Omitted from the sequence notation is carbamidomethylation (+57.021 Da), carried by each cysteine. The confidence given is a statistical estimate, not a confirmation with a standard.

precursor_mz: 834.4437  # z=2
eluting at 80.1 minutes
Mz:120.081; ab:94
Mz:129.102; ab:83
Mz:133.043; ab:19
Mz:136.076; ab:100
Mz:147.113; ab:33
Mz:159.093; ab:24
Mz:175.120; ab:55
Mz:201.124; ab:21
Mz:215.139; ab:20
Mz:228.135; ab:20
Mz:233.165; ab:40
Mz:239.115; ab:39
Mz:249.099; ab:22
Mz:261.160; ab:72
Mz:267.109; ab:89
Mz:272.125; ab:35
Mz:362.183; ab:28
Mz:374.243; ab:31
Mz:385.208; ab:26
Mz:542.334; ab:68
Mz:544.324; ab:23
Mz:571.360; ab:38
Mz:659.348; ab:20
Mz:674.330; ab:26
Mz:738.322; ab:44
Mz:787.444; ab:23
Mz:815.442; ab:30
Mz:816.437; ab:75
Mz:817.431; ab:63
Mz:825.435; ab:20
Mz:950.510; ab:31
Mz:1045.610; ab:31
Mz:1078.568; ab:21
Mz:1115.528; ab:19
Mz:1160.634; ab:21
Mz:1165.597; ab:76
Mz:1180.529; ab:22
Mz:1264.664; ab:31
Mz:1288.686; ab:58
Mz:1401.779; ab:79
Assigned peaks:
120.081 → Imm-F
175.120 → y1
239.115 → a2
249.099 → b2-H2O
267.109 → b2
362.183 → b3-H2O
571.360 → y5
825.435 → prec-H2O++
1045.610 → y9
1160.634 → y10
1288.686 → y12
1401.779 → y13
Proposed sequence: HELGADFDLVPSLVR [0.90]
Chemical formula: C75H118N20O23 | Calculated monoisotopic mass: 1666.8679 Da | Precursor mass error: +3.0 ppm | Bonds covered: 6 of 14

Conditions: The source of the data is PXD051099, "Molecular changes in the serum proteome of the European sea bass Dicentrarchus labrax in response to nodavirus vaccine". Material from Dicentrarchus labrax was analysed. Experimental condition: material: blood serum. Proteins were proteolysed with trypsin. The spectra were recorded on Orbitrap Exploris 480.